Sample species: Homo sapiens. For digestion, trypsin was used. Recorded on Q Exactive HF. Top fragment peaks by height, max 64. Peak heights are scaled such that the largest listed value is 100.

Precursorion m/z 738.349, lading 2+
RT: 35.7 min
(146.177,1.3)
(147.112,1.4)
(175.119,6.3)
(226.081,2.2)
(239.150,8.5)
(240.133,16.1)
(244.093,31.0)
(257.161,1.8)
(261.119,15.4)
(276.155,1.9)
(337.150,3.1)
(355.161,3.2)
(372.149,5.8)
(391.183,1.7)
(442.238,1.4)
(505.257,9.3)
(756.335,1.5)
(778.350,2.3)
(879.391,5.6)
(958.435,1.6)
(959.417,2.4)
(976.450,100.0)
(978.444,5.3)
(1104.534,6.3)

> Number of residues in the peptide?
Residues: 14.

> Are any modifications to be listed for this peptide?
Yes. To report: carbamidomethylation on C11.

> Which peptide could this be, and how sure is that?
GADQKPTSADC(cam)AVR
Match probability: 0.99

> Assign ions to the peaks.
175.119 = y1 +R; 505.257 = y4 +C(cam)AV; 778.350 = y7 +SAD; 879.391 = y8 +T; 976.450 = y9 +P; 1104.534 = y10 +K; 244.093 = b3 +GAD; 372.149 = b4 +Q; 257.161 = y2-17; 958.435 = y9-18; 959.417 = y9-17; 226.081 = b3-18

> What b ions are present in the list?
b3 and b4.

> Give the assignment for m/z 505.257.
mz=505.257; ion=y4; description=the last 4 residues (CAVR), charge 1+